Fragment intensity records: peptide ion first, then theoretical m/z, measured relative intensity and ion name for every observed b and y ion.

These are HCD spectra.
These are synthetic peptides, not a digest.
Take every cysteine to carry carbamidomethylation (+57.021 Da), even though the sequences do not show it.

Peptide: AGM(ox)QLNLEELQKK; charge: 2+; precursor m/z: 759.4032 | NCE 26
147.113 16 y1
275.208 29 y2
276.101 25 b3
403.266 19 y3
404.160 28 b4
516.350 21 y4
517.244 30 b5
621.856 12 y10^2
631.287 13 b6
645.393 26 y5
695.374 39 y11^2
723.885 26 y12^2
744.371 13 b7
774.436 43 y6
873.413 6 b8
887.520 34 y7
1001.563 100 y8
1114.647 45 y9
1242.705 25 y10

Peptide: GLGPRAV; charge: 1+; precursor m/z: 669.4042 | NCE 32
171.113 8 b2
228.134 11 b3
325.187 5 b4
442.277 24 y4
481.288 100 b5
499.299 37 y5
552.325 29 b6

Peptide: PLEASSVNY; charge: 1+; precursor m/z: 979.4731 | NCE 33
211.144 53 b2
296.124 13 y2
340.187 100 b3
395.193 3 y3
411.224 72 b4
498.256 30 b5
585.288 18 b6
640.294 1 y6
684.356 5 b7
798.399 6 b8

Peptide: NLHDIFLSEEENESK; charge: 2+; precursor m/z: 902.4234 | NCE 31
147.113 24 y1
228.134 8 b2
234.145 50 y2
363.187 11 y3
365.193 48 b3
477.230 35 y4
480.220 96 b4
593.304 48 b5
606.273 21 y5
735.316 29 y6
740.373 37 b6
785.855 3 b13^2
788.860 97 y13^2
845.402 4 y14^2
853.457 18 b7
864.358 22 y7
940.489 6 b8
951.390 73 y8
1064.474 50 y9
1069.531 6 b9
1198.574 8 b10
1211.543 100 y10
1324.627 46 y11
1327.616 10 b11
1439.654 65 y12
1576.713 16 y13

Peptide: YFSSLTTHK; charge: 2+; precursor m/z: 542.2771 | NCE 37
147.113 13 y1
284.172 49 y2
311.139 20 b2
385.219 26 y3
387.211 2 y7^2
398.171 3 b3
460.745 3 y8^2
469.224 1 b8^2
486.267 24 y4
686.383 24 y6
773.415 100 y7
920.484 24 y8

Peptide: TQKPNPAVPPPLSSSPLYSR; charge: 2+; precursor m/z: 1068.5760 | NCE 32
175.119 2 y1
230.114 16 b2
262.151 1 y2
358.208 3 b3
455.261 2 b4
569.304 5 b5
602.322 2 y11^2
635.351 2 y5
650.848 5 y12^2
737.394 2 b7
836.462 25 b8
896.447 2 y8
933.515 2 b9
954.023 4 y18^2
1106.584 3 y10
1203.637 4 y11
1300.690 100 y12
1399.758 5 y13
1567.848 9 y15
1778.944 12 y17

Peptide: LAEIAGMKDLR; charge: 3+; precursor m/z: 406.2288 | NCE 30
175.119 9 y1
185.128 18 b2
266.166 1 y4^2
288.203 100 y2
314.171 15 b3
331.686 1 y5^2
360.197 11 y6^2
395.716 38 y7^2
403.230 8 y3
452.258 23 y8^2
516.779 13 y9^2
531.325 14 y4
552.298 23 y10^2
662.365 8 y5
719.387 49 y6
790.424 69 y7
903.508 16 y8

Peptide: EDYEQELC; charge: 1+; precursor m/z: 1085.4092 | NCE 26
179.048 48 y1
292.133 29 y2
408.140 33 b3
421.175 28 y3
537.183 47 b4
549.234 29 y4
665.241 55 b5
794.284 100 b6
907.368 35 b7

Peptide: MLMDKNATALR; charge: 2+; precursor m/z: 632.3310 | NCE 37
175.119 96 y1
245.132 75 b2
288.203 7 y2
359.240 10 y3
387.235 20 y7^2
444.749 8 y8^2
460.288 24 y4
510.269 23 y9^2
531.325 48 y5
566.811 9 y10^2
645.368 100 y6
773.463 61 y7
888.490 89 y8
1019.530 87 y9

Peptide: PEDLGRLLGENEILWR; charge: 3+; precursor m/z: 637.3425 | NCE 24
175.119 5 y1
227.103 26 b2
294.187 3 y4^2
342.130 10 b3
361.198 7 y2
391.214 2 b7^2
415.730 3 y6^2
447.756 11 b8^2
455.214 8 b4
474.282 15 y3
476.267 3 b9^2
540.788 10 b10^2
587.366 11 y4
597.809 7 b11^2
662.331 20 b12^2
668.336 3 b6
699.896 3 y11^2
716.409 6 y5
718.873 7 b13^2
728.407 31 y12^2
775.415 6 b14^2
781.420 3 b7
784.949 21 y13^2
830.452 12 y6
842.462 100 y14^2
868.454 4 b15^2
894.504 4 b8
906.984 44 y15^2
959.495 3 y7
1016.516 10 y8

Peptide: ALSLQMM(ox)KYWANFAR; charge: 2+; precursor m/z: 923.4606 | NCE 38
175.119 43 y1
185.128 87 b2
246.156 14 y2
272.160 96 b3
385.245 7 b4
393.224 12 y3
507.267 25 y4
513.303 5 b5
528.275 3 y8^2
578.305 50 y5
644.344 4 b6
731.342 3 y11^2
764.384 89 y6
791.379 2 b7
927.447 100 y7
1055.542 59 y8
1202.578 7 y9
1333.618 4 y10
1461.677 3 y11

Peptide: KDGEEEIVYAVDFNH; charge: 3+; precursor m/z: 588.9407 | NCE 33
156.077 100 y1
244.129 4 b2
270.120 23 y2
316.145 2 y5^2
344.643 1 b6^2
401.185 2 b7^2
417.188 15 y3
430.193 3 b4
433.196 3 y7^2
450.719 2 b8^2
532.215 28 y4
559.236 7 b5
631.283 28 y5
688.278 35 b6
702.321 24 y6
801.362 41 b7
865.384 16 y7
900.431 25 b8
964.452 3 y8
1063.494 5 b9
1134.531 2 b10